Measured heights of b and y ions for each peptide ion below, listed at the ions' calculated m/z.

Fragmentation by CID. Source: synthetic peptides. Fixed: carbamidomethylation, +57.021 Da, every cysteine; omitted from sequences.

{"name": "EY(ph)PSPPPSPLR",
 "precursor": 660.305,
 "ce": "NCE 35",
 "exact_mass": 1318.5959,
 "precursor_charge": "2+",
 "mz_values": [333.700, 373.080, 382.227, 385.256, 425.743, 470.132, 472.288, 474.269, 557.164, 569.341, 595.784, 666.393, 751.270, 763.446, 848.323, 850.478, 935.355, 947.531, 1145.491, 1190.561],
 "intensity_values": [2, 33, 31, 24, 16, 5, 16, 32, 15, 23, 7, 22, 2, 100, 51, 3, 1, 81, 2, 2],
 "ann": ["y6(2+)", "b2", "y7(2+)", "y3", "y8(2+)", "b3", "y4", "y9(2+)", "b4", "y5", "y10(2+)", "y6", "b6", "y7", "b7", "y8", "b8", "y9", "b10", "y10"]}

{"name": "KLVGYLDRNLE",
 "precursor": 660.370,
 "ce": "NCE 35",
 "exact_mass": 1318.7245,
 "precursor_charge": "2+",
 "mz_values": [242.186, 261.145, 323.661, 341.255, 375.187, 380.203, 398.276, 473.279, 530.301, 531.289, 539.780, 561.340, 586.843, 596.322, 646.315, 674.424, 759.400, 789.451, 922.463, 945.552, 979.484, 1059.595, 1078.553, 1172.679, 1191.637],
 "intensity_values": [6, 2, 10, 11, 1, 1, 6, 3, 12, 47, 5, 16, 69, 9, 23, 8, 38, 26, 24, 7, 94, 4, 100, 4, 45],
 "ann": ["b2", "y2", "y5(2+)", "b3", "y3", "y6(2+)", "b4", "b8(2+)", "b9(2+)", "y4", "y9(2+)", "b5", "b10(2+)", "y10(2+)", "y5", "b6", "y6", "b7", "y7", "b8", "y8", "b9", "y9", "b10", "y10"]}

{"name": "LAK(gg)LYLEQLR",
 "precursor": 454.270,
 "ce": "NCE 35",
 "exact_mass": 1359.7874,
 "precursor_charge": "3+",
 "mz_values": [175.119, 185.128, 208.634, 270.679, 273.156, 288.203, 329.698, 352.211, 408.753, 411.229, 416.262, 427.266, 467.771, 473.274, 537.303, 540.350, 545.304, 588.840, 593.845, 624.359, 658.388, 703.414, 816.498, 821.452, 945.540],
 "intensity_values": [14, 17, 3, 2, 10, 28, 56, 25, 58, 16, 100, 17, 5, 29, 18, 14, 100, 80, 5, 29, 34, 42, 12, 3, 1],
 "ann": ["y1", "b2", "y3(2+)", "b4(2+)", "y4(2+)", "y2", "y5(2+)", "b5(2+)", "b6(2+)", "y6(2+)", "y3", "b3", "y7(2+)", "b7(2+)", "b8(2+)", "b4", "y4", "y8(2+)", "b9(2+)", "y9(2+)", "y5", "b5", "b6", "y6", "b7"]}

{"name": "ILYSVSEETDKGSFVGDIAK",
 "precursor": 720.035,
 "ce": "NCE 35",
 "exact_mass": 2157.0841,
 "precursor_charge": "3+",
 "mz_values": [227.175, 503.282, 576.339, 602.351, 619.325, 683.846, 705.343, 748.367, 749.419, 778.878, 792.414, 828.412, 836.451, 841.418, 884.934, 893.473, 966.465, 1022.504],
 "intensity_values": [3, 5, 2, 3, 2, 2, 4, 3, 3, 2, 20, 4, 1, 6, 17, 2, 100, 4],
 "ann": ["b2", "y5", "b5", "y6", "y12(2+)", "y13(2+)", "b13(2+)", "y14(2+)", "y7", "b14(2+)", "b7", "b15(2+)", "y8", "y16(2+)", "y17(2+)", "y9", "y18(2+)", "b9"]}